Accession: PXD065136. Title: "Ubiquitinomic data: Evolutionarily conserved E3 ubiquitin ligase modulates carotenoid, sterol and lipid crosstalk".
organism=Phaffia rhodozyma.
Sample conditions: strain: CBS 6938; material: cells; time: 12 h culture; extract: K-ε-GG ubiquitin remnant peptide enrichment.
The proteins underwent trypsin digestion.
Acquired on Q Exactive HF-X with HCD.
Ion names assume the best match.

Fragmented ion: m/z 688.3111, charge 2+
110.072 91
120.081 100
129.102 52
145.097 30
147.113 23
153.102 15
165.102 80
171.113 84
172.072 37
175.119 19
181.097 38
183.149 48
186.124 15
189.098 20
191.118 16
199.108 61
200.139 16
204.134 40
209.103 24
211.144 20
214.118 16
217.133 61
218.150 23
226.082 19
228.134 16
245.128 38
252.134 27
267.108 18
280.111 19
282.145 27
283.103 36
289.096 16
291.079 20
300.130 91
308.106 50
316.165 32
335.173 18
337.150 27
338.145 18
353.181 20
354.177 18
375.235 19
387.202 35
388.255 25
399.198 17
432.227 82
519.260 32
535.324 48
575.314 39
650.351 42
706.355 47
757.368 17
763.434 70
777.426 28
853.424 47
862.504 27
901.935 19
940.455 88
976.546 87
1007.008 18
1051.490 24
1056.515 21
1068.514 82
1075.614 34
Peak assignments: 120.081 immonium F; 175.119 y1; 280.111 a2; 308.106 b2; 375.235 y3; 575.314 y5; 706.355 y6; 853.424 y7; 940.455 y8; 1051.490 y9-NH3; 1068.514 y9
Candidate: FC[+57.0215]QSFMAELSR
Estimated probability: 0.99
Molecular formula: C59H90N16O18S2
Calculated monoisotopic mass: 1374.6060 Da
Mass error: +1.2 ppm
Backbone bonds with an ion: 7 of 10
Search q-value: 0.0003
From protein: Glutamate dehydrogenase (gdhA, C6EVR5)
Residues: 130-140
Species: Phaffia rhodozyma
Order taken from the database: F1-C2, A7-E8, L9-S10
Likely co-fragmented peptide: GNQVNVIDFGLAK (2+), giving 147.113 y1; 172.072 b2; 218.150 y2; 300.130 b3; 388.255 y4; 399.198 b4; 535.324 y5; 650.351 y6; 763.434 y7; 862.504 y8; 976.546 y9; 1075.614 y10